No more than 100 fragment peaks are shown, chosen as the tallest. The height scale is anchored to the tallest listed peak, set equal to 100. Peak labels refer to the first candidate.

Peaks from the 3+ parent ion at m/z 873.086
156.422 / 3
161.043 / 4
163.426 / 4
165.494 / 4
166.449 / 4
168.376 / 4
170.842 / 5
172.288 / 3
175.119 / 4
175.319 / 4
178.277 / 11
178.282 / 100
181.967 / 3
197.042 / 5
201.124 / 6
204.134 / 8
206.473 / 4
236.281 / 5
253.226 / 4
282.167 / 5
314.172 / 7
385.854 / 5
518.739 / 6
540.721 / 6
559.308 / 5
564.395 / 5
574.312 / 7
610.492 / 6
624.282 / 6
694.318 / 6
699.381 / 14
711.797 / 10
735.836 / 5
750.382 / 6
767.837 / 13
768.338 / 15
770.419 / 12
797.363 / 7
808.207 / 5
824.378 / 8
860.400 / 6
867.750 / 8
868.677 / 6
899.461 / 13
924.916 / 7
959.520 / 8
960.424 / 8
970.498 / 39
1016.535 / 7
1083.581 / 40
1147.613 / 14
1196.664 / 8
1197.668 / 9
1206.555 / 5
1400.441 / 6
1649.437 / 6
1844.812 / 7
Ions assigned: 175.119 [y1 +R] | 699.381 [y5] | 770.419 [y6 +A] | 899.461 [y7 +E] | 970.498 [y8 +A] | 1083.581 [y9 +I] | 1196.664 [y10 +L] | 797.363 [b7] | 960.424 [b8 +Y] | 767.837 [b13^2] | 824.378 [b14^2 +I] | 314.172 [internal IAE] | 768.338 [b13^2 isotope] | 1197.668 [y10 isotope]
Proposed peptide: M[+15.9949]VHNGIEYADM[+15.9949]QLIAEAYTFLR
Match confidence: probable, 90%
Modified residues: oxidation on M1 and oxidation on M11; Molecular formula: C116H177N29O36S2; Explained intensity: 36%; Cleavages seen: 9 of 21; Taxon: Bacillus subtilis; Precursor neutral mass: 2616.236 Da; Order not shown by the fragments: M1-E7, A9-Q12, Y18-L21

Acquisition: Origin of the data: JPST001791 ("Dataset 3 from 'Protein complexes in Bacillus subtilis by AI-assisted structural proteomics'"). The sample was sourced from Bacillus subtilis subsp. subtilis str. 168. Sample details: strain: 168; material: cells, soluble proteome; treatment: in-cell crosslinking with DSSO; extract: crosslinked peptides enriched by cation exchange and size exclusion chromatography. enzyme=trypsin. The experiment used Orbitrap Fusion Lumos as its mass spectrometer.